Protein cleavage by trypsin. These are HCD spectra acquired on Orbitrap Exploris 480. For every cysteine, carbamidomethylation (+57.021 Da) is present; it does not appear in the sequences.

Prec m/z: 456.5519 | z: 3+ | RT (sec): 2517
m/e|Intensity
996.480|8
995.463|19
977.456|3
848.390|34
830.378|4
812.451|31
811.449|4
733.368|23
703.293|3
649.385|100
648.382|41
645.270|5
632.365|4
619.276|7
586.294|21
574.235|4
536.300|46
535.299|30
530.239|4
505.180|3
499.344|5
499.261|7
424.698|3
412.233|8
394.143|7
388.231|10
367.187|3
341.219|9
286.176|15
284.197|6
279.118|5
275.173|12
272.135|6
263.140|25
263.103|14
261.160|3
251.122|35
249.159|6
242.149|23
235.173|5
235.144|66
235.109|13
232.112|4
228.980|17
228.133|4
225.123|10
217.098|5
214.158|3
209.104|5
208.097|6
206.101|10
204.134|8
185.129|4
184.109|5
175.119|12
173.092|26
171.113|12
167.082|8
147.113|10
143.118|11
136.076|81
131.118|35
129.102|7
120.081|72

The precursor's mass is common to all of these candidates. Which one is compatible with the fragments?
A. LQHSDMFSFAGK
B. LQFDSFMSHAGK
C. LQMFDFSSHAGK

Candidate C: LQMFDFSSHAGK. A count of matched b and y ions gives 4 for A, 6 for B and 12 for C.

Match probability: 99%
Annotated peaks: {"147.113": "y1", "204.134": "y2", "275.173": "y3", "412.233": "y4", "499.261": "y5", "586.294": "y6", "733.368": "y7", "367.187": "y7 2+", "848.390": "y8", "424.698": "y8 2+", "995.463": "y9", "242.149": "b2", "129.102": "y1-H2O", "830.378": "y8-H2O", "977.456": "y9-H2O", "619.276": "y11-NH3 2+", "225.123": "b2-NH3", "214.158": "a2", "394.143": "internal MFD", "120.081": "F immonium"}